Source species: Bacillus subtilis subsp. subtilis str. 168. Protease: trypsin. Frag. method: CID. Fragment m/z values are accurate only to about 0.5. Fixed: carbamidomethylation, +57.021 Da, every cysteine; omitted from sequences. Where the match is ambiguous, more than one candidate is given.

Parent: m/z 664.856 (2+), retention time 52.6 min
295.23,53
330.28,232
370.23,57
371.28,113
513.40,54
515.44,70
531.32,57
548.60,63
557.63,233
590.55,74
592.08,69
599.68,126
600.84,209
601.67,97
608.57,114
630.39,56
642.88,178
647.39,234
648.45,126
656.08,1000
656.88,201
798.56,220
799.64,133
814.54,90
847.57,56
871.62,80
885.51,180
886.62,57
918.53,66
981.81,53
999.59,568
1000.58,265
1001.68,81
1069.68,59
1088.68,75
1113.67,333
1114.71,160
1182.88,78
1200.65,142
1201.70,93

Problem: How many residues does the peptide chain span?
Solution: Number of residues: 12.

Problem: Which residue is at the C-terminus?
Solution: L/I, that is, leucine or isoleucine.

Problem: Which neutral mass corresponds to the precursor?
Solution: The m/z less the proton mass (1.00728), all multiplied by 2, is 1327.697 Da.

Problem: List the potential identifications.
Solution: KSPMSPWGKPTL
Chance of being right: 99%

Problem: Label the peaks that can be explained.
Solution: 295.23 b3-H2O, 330.28 y3, 513.40 b5-H2O, 515.44 y5, 531.32 b5, 557.63 y10^2+, 592.08 y11-H2O^2+, 599.68 b11^2+, 600.84 y11^2+, 656.08 precursor-H2O^2+, 798.56 y7, 799.64 y7 13C, 814.54 b7, 871.62 b8, 885.51 y8, 886.62 y8 13C, 999.59 b9, 1000.58 b9 13C, 1113.67 y10, 1114.71 y10 13C, 1200.65 y11, 1201.70 y11 13C

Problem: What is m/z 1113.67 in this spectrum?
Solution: m/z 1113.67 represents y10, namely the last 10 residues (PMSPWGKPTL), charge 1+.

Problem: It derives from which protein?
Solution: Large ribosomal subunit protein uL2 (rplB, P42919), residues 244 to 255.

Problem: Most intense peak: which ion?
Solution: The ion observed at m/z 656.08 is precursor-H2O^2+. It represents the whole peptide after loss of water.